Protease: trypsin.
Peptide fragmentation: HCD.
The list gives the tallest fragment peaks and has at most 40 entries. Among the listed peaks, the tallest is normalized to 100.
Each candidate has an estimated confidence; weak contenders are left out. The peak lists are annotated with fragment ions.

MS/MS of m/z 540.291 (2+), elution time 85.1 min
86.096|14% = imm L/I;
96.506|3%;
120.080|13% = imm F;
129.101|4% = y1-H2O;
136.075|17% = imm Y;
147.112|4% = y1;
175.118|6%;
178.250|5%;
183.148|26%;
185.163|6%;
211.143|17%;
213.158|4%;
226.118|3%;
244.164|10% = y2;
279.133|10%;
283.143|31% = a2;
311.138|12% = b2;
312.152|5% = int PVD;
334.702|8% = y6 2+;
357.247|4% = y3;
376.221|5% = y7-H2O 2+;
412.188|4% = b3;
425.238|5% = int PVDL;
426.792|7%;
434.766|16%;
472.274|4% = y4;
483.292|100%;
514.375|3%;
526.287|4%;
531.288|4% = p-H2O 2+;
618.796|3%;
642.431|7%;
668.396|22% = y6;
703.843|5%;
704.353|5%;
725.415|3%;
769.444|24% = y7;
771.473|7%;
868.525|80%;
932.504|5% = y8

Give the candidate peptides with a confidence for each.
{"FYTPVDLPK": 0.99}